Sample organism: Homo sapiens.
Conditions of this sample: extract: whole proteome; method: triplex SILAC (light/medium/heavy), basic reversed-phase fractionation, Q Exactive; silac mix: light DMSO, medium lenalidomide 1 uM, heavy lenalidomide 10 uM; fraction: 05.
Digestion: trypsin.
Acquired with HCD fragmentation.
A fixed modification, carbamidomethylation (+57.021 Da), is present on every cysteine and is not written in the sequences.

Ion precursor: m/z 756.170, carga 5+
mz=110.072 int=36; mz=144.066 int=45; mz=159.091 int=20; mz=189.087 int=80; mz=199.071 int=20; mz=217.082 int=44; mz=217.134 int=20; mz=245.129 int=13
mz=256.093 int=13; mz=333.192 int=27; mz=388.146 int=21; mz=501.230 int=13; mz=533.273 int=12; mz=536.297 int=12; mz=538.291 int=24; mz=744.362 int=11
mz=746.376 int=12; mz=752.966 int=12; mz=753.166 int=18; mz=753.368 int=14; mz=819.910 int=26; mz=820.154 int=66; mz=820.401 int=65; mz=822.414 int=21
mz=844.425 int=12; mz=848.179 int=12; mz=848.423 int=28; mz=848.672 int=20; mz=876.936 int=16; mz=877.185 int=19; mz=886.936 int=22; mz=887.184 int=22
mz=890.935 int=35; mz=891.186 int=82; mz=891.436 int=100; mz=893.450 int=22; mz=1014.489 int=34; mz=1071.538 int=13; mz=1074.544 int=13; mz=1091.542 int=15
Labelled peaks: 333.192 is y2 +WK, 533.273 is y4 +AE, 1091.542 is y10, 1014.489 is y19^2, 217.082 is b2 +DT, 388.146 is b4 +GN, 501.230 is b5 +I, 848.423 is y16-17^2, 199.071 is b2-18, 256.093 is b3-18, 189.087 is a2, 110.072 is immonium H, 159.091 is immonium W
Leading candidate: DTGNIGQERVDTVNHLADELINSGHSDAATIAEWK
Conf.: 60%
Also possible: none
Observed mass: 3775.814 Da